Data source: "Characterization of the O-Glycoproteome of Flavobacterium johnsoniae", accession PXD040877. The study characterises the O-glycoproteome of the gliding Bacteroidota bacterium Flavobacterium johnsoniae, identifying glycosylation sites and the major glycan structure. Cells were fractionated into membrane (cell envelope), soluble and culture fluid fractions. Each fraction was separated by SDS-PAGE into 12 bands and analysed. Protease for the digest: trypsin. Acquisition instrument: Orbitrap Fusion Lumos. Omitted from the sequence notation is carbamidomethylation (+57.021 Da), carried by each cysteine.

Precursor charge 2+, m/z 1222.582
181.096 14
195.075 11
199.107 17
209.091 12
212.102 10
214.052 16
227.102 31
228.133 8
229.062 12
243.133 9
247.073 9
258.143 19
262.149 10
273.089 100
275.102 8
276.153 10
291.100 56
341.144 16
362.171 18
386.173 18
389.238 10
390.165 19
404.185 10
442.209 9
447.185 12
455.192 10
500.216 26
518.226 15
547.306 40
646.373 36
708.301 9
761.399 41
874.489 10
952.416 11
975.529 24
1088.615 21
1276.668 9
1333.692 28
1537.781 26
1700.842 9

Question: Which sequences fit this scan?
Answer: (ac)-TM(ox)INPEYGFGGMLTIDVGTLEK, probability 90%

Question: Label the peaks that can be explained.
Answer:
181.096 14 unassigned
195.075 11 unassigned
199.107 17 unassigned
209.091 12 unassigned
212.102 10 int NP
214.052 16 unassigned
227.102 31 b2-CH4SO
228.133 8 int IN
229.062 12 unassigned
243.133 9 int LE
247.073 9 unassigned
258.143 19 y2-H2O
262.149 10 unassigned
273.089 100 b2-H2O
275.102 8 unassigned
276.153 10 y2
291.100 56 b2
341.144 16 int NPE
362.171 18 unassigned
386.173 18 b3-H2O
389.238 10 y3
390.165 19 int PEY
404.185 10 b3
442.209 9 unassigned
447.185 12 int PEYG
455.192 10 unassigned
500.216 26 b4-H2O
518.226 15 b4
547.306 40 y5
646.373 36 y6
708.301 9 unassigned
761.399 41 y7
874.489 10 y8
952.416 11 unassigned
975.529 24 y9
1088.615 21 y10
1276.668 9 y12
1333.692 28 y13
1537.781 26 y15
1700.842 9 y16